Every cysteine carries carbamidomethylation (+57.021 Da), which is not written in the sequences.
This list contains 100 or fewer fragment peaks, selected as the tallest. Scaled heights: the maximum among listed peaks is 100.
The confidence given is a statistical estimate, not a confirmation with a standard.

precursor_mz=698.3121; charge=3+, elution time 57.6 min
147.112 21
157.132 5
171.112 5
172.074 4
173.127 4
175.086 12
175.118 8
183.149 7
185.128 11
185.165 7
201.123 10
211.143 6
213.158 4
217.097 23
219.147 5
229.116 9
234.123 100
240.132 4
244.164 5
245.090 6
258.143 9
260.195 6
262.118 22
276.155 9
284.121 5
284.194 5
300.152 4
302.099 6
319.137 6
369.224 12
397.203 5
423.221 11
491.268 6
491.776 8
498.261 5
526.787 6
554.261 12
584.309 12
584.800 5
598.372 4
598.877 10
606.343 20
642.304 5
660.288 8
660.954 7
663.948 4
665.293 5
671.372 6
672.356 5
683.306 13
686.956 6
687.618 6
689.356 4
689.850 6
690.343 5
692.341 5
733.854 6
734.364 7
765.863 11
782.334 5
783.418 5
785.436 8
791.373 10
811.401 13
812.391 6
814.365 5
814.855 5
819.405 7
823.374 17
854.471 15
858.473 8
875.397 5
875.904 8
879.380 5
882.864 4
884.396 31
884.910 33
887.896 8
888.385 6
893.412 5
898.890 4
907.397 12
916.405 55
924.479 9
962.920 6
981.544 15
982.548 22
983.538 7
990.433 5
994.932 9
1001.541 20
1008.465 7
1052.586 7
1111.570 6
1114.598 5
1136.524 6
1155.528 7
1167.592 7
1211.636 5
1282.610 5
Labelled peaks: y1 at 147.112, y2 at 276.155, y3 at 423.221, y4 at 554.261, y5 at 683.306, y6 at 811.401, y7 at 924.479, y8 at 1052.586, y8 2+ at 526.787, y9 at 1167.592, y9 2+ at 584.309, y10 at 1282.610, y11 2+ at 692.341, y12 2+ at 765.863, y13 2+ at 823.374, y14 2+ at 887.896, y15 2+ at 916.405, b2 at 262.118, b3 at 319.137, y2-H2O at 258.143, y5-H2O at 665.293, y6-H2O 2+ at 397.203, y13-CH4SO 2+ at 791.373, y13-H2O 2+ at 814.365, y13-NH3 2+ at 814.855, y14-NH3 2+ at 879.380, y15-H2O 2+ at 907.397, b2-NH3 at 245.090, a2 at 234.123, internal-GED at 302.099
Plausible peptides:
* NFGEDM(ox)TDDKLKEMFEK (0.99)
Chemical formula: C89H137N21O33S2 | Calculated mass: 2091.9129 Da | Error: +0.7 ppm | Explained intensity: 42% | Bond coverage: 15 of 16 | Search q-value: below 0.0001 | Protein match: Polyadenylate-binding protein (100113726, A0A7M7J6Q0) | Taxon: Nasonia vitripennis | Precursor neutral mass: 2091.914 Da

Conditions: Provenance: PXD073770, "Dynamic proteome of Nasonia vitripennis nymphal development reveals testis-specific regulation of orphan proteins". The analysed material came from Nasonia vitripennis. The peptides come from proteins digested with trypsin. Spectra were acquired on Q Exactive HF.